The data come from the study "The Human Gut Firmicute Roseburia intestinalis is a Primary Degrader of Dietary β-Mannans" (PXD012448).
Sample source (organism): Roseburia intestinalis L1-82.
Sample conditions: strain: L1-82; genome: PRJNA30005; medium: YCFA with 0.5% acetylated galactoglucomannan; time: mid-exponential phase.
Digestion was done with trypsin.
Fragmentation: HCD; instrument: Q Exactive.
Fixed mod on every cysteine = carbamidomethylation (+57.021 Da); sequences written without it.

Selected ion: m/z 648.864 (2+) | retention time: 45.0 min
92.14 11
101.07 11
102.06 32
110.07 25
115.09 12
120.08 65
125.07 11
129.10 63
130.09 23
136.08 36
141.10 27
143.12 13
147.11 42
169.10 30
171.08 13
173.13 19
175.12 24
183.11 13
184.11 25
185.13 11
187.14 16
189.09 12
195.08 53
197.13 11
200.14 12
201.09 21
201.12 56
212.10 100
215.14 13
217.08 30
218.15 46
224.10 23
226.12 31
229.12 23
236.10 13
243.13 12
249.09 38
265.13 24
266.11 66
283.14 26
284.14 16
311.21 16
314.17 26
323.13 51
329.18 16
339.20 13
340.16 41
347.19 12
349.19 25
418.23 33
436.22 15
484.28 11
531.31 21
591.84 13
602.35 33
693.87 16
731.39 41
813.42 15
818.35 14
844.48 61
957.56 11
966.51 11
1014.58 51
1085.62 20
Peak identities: imm E = 102.06 | y1-H2O = 129.10 | y1-NH3 = 130.09 | internal PA-CO = 141.10 | y1 = 147.11 | internal PA = 169.10 | a2 = 184.11 | internal AI = 185.13 | b2-NH3 = 195.08 | y2-H2O = 200.14 | internal EA = 201.09 | y2-NH3 = 201.12 | b2 = 212.10 | internal LE-CO = 215.14 | y2 = 218.15 | internal PAG = 226.12 | internal LE = 243.13 | b3-H2O = 265.13 | b3-NH3 = 266.11 | b3 = 283.14 | internal LEA = 314.17 | b4-NH3 = 323.13 | y3-H2O = 329.18 | internal PAGI = 339.20 | b4 = 340.16 | y3 = 347.19 | y4 = 418.23 | b5-NH3 = 436.22 | y5 = 531.31 | y12^2+ = 591.84 | y6 = 602.35 | y7 = 731.39 | y8 = 844.48 | y9 = 957.56 | y10 = 1014.58 | y11 = 1085.62
ID: NPAGILEAIAEAK (0.99)
Modified residues: none | Molecular formula: C57H97N15O19 | Monoisotopic mass: 1295.7085 Da | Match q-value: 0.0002 | Measured neutral mass: 1295.713 Da | Residues the ladder does not order: none